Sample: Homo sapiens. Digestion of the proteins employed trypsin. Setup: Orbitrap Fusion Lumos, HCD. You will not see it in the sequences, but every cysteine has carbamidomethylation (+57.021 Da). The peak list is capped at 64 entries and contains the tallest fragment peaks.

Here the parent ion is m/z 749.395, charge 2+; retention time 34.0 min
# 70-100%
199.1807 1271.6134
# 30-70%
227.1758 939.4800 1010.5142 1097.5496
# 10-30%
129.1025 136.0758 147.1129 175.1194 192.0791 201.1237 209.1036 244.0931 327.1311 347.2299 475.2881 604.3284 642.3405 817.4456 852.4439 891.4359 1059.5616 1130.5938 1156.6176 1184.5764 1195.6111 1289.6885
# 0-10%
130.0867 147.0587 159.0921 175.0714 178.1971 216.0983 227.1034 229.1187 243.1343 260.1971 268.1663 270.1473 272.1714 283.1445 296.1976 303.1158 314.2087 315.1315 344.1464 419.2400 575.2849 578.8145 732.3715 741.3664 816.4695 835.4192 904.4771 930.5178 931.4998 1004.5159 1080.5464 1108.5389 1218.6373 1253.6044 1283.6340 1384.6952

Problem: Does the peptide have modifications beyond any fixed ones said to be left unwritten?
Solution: None to report.

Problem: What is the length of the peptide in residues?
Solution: Peptide length = 14 residues.

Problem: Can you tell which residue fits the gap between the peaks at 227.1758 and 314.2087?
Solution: The spacing comes out at 87.0329. That corresponds to serine (S), residue mass 87.0320.

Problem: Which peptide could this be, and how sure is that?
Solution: LLSSSASTFEQSIK 0.99

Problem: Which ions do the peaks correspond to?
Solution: 129.1025 -> y1-H2O, 130.0867 -> y1-NH3, 147.1129 -> y1, 175.0714 -> internal SS, 199.1807 -> a2, 201.1237 -> internal LS, 216.0983 -> internal QS, 227.1758 -> b2, 260.1971 -> y2, 296.1976 -> b3-H2O, 314.2087 -> b3, 347.2299 -> y3, 475.2881 -> y4, 604.3284 -> y5, 835.4192 -> y7-NH3, 852.4439 -> y7, 939.4800 -> y8, 1010.5142 -> y9, 1097.5496 -> y10, 1184.5764 -> y11, 1253.6044 -> y12-H2O, 1271.6134 -> y12, 1384.6952 -> y13

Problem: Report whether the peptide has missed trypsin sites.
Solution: None were missed.

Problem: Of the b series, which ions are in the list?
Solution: b2 and b3.

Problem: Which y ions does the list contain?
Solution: y1, y2, y3, y4, y5, y7, y8, y9, y10, y11, y12 and y13.